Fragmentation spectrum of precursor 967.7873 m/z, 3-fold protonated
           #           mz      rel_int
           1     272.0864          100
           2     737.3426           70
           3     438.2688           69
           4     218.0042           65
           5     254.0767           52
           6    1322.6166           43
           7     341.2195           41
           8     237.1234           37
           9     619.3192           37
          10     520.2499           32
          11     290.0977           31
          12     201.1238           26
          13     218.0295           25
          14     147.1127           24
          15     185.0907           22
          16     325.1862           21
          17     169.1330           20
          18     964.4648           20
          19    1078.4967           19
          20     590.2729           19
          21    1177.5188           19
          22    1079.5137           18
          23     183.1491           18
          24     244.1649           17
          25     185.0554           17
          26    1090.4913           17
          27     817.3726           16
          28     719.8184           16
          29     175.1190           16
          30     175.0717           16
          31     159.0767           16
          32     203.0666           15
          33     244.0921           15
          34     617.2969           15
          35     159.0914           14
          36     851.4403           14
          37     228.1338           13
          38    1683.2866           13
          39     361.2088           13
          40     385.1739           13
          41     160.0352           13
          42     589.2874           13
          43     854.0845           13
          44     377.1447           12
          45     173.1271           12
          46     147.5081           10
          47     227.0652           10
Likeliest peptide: DSSLPGDLHVTSGPESPFNNIFNDVDK - 0.90
Modifications: none
Elemental formula: C126H189N33O46
Calculated monoisotopic mass: 2900.3464 Da
Matched intensity: 41%
Source protein: Serine/threonine-protein kinase LMTK2 (LMTK2, Q8IWU2)
Protein positions: 615-641
Organism: Homo sapiens
Measured neutral mass: 2900.340 Da
Explained peaks: y1+ (147.1127) | y3+ (361.2088) | y5+ (590.2729) | y6+ (737.3426) | y8+ (964.4648) | y9+ (1078.4967) | y11+ (1322.6166) | b2+ (203.0666) | b3+ (290.0977) | b2-H2O+ (185.0554) | b3-H2O+ (272.0864) | b4-H2O+ (385.1739) | a2+ (175.0717) | int FND (377.1447) | int PGDLH (520.2499) | int PGDLHV (619.3192)

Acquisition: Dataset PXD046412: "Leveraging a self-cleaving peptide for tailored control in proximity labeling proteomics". The sample comes from Homo sapiens. The study tests a T2A self-cleaving peptide and a non-cleavable mutant as matched controls for TurboID proximity labeling, so that the protein of interest is present in both experimental and control setups. It is applied to find interactors of the glucocorticoid receptor and the SARS-CoV-2 nucleocapsid and NSP7 proteins in doxycycline-inducible human cells. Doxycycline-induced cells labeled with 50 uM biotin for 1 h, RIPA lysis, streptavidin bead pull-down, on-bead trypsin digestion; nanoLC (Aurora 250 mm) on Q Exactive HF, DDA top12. Recorded for this sample: material: cells; extract: streptavidin pull-down of biotinylated proteins. The enzyme used for digestion was trypsin. Measurements were performed with Q Exactive HF as the instrument. Charge deconvolution was applied to those fragments whose charge was readable.